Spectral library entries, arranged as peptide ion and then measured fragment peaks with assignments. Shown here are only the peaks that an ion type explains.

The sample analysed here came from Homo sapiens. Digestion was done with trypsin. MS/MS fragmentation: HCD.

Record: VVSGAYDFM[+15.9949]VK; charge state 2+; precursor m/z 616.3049
[120.081,8] imm. F
[129.102,6] y1-H2O
[136.075,8] imm. Y
[145.060,6] int SG
[147.112,7] y1
[171.149,100] a2
[187.107,3] int VS
[199.144,39] b2
[216.098,7] int SGA
[246.182,2] y2
[315.166,7] int VSGA
[393.215,8] y3
[476.287,7] y4-CH4SO
[540.285,11] y4
[591.311,2] y5-CH4SO
[655.313,15] y5
[754.374,5] y6-CH4SO
[818.372,22] y6
[825.416,2] y7-CH4SO
[882.437,7] y8-CH4SO
[889.408,9] y7
[946.435,11] y8
[969.467,47] y9-CH4SO
[1033.464,57] y9
How sure: 0.99

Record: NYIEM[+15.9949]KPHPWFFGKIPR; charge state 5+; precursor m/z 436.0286
[110.072,27] imm. H
[120.081,95] imm. F
[136.076,100] imm. Y
[159.092,13] imm. W
[175.119,58] y1
[186.124,21] int GK
[207.124,13] int PH-CO
[235.119,38] int PH
[250.119,16] a2
[255.146,15] y2-NH3
[256.145,20] int PW-CO
[272.172,92] y2
[284.140,25] int PW
[363.212,6] int KPH
[383.218,22] y9³⁺
[385.259,29] y3
[431.209,7] int PWF
[513.351,6] y4
[570.373,35] y5
[574.322,24] y9²⁺
[691.372,5] y11²⁺
[717.439,33] y6
[864.521,27] y7
[1050.586,7] y8
[1147.633,19] y9
How sure: 0.99

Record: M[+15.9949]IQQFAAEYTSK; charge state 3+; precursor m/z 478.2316
[120.081,100] imm. F
[129.103,21] y1-H2O
[130.087,10] y1-NH3
[136.076,25] imm. Y
[143.082,3] int AA
[147.113,15] y1
[201.088,10] int AE
[233.132,14] a2
[234.146,17] y2
[257.125,4] int QQ
[261.127,11] b2
[325.188,4] b3-CH4SO
[335.194,19] y3
[389.185,16] b3
[498.256,18] y4
[517.245,28] b4
[609.289,3] y5-H2O
[627.303,13] y5
[664.306,22] b5
[680.326,4] y6-H2O
[698.334,41] y6
[769.373,15] y7
How sure: 0.99

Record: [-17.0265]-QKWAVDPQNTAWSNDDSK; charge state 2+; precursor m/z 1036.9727
[129.103,8] y1-H2O
[147.113,4] y1
[159.092,4] imm. W
[222.124,3] b2-H2O
[226.119,3] int PQ
[234.145,22] y2
[240.135,14] b2
[258.124,12] int WA
[349.171,8] y3
[357.192,6] int WAV
[398.220,3] a3
[408.203,9] b3-H2O
[426.213,13] b3
[464.199,2] y4
[469.256,9] a4
[472.220,9] int WAVD
[497.252,30] b4
[568.328,13] a5
[578.243,8] y5
[596.321,28] b5
[665.275,29] y6
[683.357,2] a6
[693.335,9] b6-H2O
[711.347,73] b6
[851.348,17] y7
[905.364,3] y8-NH3
[922.388,16] y8
[936.461,4] b8
[1027.966,3] prec-H2O²⁺
[1028.454,13] prec-NH3²⁺
[1137.480,10] y10
[1345.577,9] y12-NH3
[1362.598,100] y12
[1477.632,29] y13
[1478.624,31] y13 isotope
[1576.676,3] y14
[1647.742,4] y15
How sure: 0.99